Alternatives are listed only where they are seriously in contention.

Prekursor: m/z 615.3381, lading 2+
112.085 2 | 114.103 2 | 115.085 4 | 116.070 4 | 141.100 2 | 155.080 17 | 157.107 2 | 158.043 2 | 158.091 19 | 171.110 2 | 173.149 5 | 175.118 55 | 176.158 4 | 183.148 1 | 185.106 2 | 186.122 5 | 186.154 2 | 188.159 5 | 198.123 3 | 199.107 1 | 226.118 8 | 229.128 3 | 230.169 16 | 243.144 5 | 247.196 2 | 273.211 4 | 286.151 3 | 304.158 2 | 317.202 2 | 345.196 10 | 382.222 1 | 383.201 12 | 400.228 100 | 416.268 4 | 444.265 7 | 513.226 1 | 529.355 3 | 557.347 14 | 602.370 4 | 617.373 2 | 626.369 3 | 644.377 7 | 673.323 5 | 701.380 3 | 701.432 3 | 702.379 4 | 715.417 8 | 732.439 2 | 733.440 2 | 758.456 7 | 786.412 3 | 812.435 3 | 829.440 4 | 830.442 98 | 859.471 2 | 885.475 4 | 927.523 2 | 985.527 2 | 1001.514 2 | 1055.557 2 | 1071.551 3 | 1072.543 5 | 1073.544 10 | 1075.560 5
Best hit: [+229.1629]-DVLSADPGAR (prob. 99%)
PTMs: a TMT 6/10/11-plex tag on the N-terminus
Calculated mass: 1228.6615 Da
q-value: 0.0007
Protein match: Uncharacterized protein (HaLaN_08521, A0A699ZBC3)
Residues: 26-35
Measured neutral mass: 1228.662 Da
Stretches of unproven order: P7-A9
Labelled peaks:
112.085 2 [imm(R-NH3)] | 114.103 2 [?] | 115.085 4 [?] | 116.070 4 [?] | 141.100 2 [?] | 155.080 17 [int(PG)] | 157.107 2 [y1-H2O] | 158.043 2 [?] | 158.091 19 [y1-NH3] | 171.110 2 [?] | 173.149 5 [?] | 175.118 55 [y1] | 176.158 4 [?] | 183.148 1 [?] | 185.106 2 [?] | 186.122 5 [?] | 186.154 2 [?] | 188.159 5 [?] | 198.123 3 [?] | 199.107 1 [?] | 226.118 8 [int(PGA)] | 229.128 3 [y2-NH3] | 230.169 16 [tag ion] | 243.144 5 [?] | 247.196 2 [?] | 273.211 4 [?] | 286.151 3 [y3-NH3] | 304.158 2 [?] | 317.202 2 [a1] | 345.196 10 [b1] | 382.222 1 [?] | 383.201 12 [y4-NH3] | 400.228 100 [y4] | 416.268 4 [a2] | 444.265 7 [b2] | 513.226 1 [?] | 529.355 3 [a3] | 557.347 14 [b3] | 602.370 4 [?] | 617.373 2 [?] | 626.369 3 [b4-H2O] | 644.377 7 [b4] | 673.323 5 [y7] | 701.380 3 [?] | 701.432 3 [?] | 702.379 4 [?] | 715.417 8 [b5] | 732.439 2 [?] | 733.440 2 [?] | 758.456 7 [?] | 786.412 3 [y8] | 812.435 3 [b6-H2O] | 829.440 4 [?] | 830.442 98 [b6] | 859.471 2 [?] | 885.475 4 [y9] | 927.523 2 [?] | 985.527 2 [?] | 1001.514 2 [?] | 1055.557 2 [b9] | 1071.551 3 [?] | 1072.543 5 [?] | 1073.544 10 [?] | 1075.560 5 [?]

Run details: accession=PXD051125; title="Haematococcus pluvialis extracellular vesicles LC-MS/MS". Conditions of this sample: organism: Haematococcus pluvialis; material: extracellular vesicles from culture medium; treatment: high light (350 µmol/m2/s) and sodium acetate (45 mM) stress; extract: exosome protein extraction kit, tryptic peptides; method: TMT labelling, HPLC fractionation, LC-MS/MS. Proteolytic enzyme: trypsin.